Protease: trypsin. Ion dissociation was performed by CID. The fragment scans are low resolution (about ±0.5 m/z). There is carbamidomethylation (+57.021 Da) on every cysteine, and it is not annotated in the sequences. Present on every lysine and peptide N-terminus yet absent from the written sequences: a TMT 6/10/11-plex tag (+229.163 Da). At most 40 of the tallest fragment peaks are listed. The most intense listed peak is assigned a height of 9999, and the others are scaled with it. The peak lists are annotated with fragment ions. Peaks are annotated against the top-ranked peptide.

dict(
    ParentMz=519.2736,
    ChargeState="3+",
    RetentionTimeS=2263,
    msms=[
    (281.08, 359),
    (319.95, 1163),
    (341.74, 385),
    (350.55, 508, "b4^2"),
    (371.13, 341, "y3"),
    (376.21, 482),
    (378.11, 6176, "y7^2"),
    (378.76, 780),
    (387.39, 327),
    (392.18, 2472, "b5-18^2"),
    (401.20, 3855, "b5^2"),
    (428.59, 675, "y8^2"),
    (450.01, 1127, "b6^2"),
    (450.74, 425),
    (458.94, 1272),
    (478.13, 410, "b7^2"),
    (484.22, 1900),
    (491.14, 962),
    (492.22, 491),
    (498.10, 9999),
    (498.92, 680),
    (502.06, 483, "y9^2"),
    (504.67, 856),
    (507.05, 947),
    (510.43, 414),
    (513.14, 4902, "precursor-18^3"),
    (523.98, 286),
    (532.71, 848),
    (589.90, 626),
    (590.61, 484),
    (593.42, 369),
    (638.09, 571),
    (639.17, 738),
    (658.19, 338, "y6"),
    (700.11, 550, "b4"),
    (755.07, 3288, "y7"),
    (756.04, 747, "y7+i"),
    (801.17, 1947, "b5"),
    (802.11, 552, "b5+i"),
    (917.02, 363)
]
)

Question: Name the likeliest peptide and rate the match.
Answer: HVSFTPGDDVPR (confident)

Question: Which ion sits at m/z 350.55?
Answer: The peak at m/z 350.55 is assigned to b4^2, which represents the first 4 residues (HVSF), charge 2+.

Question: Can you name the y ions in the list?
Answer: y3, y6, y7, y8 and y9.